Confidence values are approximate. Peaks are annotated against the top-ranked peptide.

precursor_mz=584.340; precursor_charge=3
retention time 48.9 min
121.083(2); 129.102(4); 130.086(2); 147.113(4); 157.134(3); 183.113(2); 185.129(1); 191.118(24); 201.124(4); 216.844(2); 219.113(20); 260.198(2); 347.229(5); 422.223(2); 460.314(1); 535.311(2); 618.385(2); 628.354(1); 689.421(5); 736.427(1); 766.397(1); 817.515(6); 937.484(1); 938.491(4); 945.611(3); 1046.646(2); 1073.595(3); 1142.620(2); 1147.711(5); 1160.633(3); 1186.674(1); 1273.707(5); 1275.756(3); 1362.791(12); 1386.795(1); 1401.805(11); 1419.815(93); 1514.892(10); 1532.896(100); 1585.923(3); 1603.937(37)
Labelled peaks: {"129.102": "y1-H2O", "130.086": "y1-NH3", "147.113": "y1", "157.134": "int AI-CO", "183.113": "int IS-H2O", "185.129": "int AI", "191.118": "a2", "201.124": "int IS", "219.113": "b2", "260.198": "y2", "347.229": "y3", "460.314": "y4", "618.385": "y6", "689.421": "y7", "817.515": "y8", "945.611": "y9", "1046.646": "y10", "1147.711": "y11", "1273.707": "b13-H2O", "1275.756": "y12", "1362.791": "y13", "1386.795": "b14-H2O", "1401.805": "y14-H2O", "1419.815": "y14", "1514.892": "y15-H2O", "1532.896": "y15", "1585.923": "y16-H2O", "1603.937": "y16"}
Top candidate: FAIGSQTTKKASAISIK (almost certain, 99%)
Modified residues: none | Monoisotopic mass: 1749.9989 Da | Share of listed intensity explained: 93% | Residues the ladder does not order: S12-A13

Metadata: The sample was sourced from Homo sapiens. Recorded for this sample: extract: MHC class I immunoprecipitated peptides. Protease: none. The measurements were made on orbitrap.